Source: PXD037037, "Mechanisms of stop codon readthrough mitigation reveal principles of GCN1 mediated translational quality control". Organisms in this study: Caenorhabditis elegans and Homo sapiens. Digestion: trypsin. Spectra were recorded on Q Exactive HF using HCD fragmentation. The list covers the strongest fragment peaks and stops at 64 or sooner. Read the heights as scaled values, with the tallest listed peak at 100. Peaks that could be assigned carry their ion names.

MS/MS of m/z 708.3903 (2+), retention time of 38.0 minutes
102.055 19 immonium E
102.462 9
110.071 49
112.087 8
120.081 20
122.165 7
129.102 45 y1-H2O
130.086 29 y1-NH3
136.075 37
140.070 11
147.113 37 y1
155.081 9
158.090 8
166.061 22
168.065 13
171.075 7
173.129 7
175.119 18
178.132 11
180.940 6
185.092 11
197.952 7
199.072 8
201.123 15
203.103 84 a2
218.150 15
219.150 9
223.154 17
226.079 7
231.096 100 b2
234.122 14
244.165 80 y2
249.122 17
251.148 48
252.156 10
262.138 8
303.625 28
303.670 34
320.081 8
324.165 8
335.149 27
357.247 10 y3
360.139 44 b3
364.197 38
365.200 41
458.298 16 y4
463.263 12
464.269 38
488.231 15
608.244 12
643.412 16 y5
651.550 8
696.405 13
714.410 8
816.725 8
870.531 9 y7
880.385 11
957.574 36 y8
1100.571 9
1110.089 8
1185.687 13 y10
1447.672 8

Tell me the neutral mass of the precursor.
1414.766 Da, the result of (m/z minus 1.00728) times 2.

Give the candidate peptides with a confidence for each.
TEEVSNLK[Carbamidomethyl]TLPK
ID confidence: 0.90

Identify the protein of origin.
La-related protein 1 (LARP1, Q6PKG0, Homo sapiens), residues 532 to 543.

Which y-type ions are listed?
y1, y2, y3, y4, y5, y7, y8 and y10.